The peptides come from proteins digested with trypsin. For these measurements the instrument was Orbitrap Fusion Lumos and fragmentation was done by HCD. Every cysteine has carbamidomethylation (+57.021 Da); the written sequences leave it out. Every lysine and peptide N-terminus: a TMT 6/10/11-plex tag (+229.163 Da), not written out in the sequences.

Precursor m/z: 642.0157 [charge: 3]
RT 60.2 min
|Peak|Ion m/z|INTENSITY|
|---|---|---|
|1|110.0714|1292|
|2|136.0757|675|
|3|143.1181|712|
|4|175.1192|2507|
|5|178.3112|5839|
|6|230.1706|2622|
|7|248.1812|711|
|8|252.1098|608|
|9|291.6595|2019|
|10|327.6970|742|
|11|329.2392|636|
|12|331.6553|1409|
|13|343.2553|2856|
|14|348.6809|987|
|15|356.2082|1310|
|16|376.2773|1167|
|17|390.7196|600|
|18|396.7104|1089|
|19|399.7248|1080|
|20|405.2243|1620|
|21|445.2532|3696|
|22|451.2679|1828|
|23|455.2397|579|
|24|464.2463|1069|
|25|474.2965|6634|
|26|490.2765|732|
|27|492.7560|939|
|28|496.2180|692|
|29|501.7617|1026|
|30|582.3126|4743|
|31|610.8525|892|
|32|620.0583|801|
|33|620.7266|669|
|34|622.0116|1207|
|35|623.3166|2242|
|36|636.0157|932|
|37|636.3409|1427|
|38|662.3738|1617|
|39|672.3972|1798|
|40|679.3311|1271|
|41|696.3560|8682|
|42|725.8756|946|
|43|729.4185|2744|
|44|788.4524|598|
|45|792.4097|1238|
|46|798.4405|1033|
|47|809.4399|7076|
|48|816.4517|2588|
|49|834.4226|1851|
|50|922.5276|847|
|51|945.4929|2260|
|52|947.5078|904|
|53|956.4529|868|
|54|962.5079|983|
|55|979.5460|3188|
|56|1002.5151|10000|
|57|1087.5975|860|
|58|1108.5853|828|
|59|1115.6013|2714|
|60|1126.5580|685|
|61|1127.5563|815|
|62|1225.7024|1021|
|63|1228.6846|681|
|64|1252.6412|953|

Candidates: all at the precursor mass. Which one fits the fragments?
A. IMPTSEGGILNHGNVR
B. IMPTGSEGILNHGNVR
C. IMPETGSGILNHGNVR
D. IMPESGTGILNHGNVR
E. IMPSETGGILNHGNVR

B, sequence IMPTGSEGILNHGNVR. Ion types: b and y; matched: 20 for A, 23 for B, 18 for C, 18 for D and 18 for E.

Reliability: very high, 99%
Explained peaks: {"y1": 175.1192, "y4": 445.2532, "y5": 582.3126, "y5^2": 291.6595, "y6": 696.3560, "y6^2": 348.6809, "y7": 809.4399, "y7^2": 405.2243, "y8": 922.5276, "y9": 979.5460, "y9^2": 490.2765, "y10": 1108.5853, "y12": 1252.6412, "y14^2": 725.8756, "b1": 343.2553, "b2": 474.2965, "b4": 672.3972, "b5": 729.4185, "b6": 816.4517, "b7": 945.4929, "b8": 1002.5151, "b9": 1115.6013, "b10": 1228.6846, "y6-NH3": 679.3311, "y7-NH3": 792.4097, "y7-NH3^2": 396.7104, "b6-H2O": 798.4405, "a6": 788.4524, "precursor-H2O^3": 636.0157, "precursor-NH3^3": 636.3409, "internal NH": 252.1098, "imm(H)": 110.0714, "cleaved tag": 230.1706}